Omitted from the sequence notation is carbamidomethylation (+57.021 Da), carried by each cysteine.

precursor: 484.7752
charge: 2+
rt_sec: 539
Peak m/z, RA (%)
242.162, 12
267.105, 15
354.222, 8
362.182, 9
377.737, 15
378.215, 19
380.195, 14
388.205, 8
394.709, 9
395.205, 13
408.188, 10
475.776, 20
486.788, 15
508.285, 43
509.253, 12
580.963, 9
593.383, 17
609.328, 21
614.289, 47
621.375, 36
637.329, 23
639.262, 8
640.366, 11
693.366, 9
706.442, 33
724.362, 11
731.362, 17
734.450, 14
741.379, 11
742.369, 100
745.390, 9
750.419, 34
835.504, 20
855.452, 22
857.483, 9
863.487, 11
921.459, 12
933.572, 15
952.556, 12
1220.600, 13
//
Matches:
#1 IIKEHLES (secure)
Modifications: none | Chemical formula: C43H73N11O14 | Intensity explained: 43% | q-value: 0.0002 | From protein: Platelet factor 4 variant (PF4V1, P10720) | Neutral mass: 967.536 Da | Residues the ladder does not order: E4-H5
Interpreted peaks:
* 475.78 = prec-H2O 2+
* 508.29 = internal IKEH
* 614.29 = y5
* 621.38 = b5
* 724.36 = y6-H2O
* 734.45 = b6
* 742.37 = y6
* 835.50 = a7
* 855.45 = y7
* 863.49 = b7

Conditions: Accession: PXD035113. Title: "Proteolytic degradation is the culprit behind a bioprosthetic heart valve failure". The sample was obtained from Homo sapiens. Digested with trypsin. Acquired on maXis.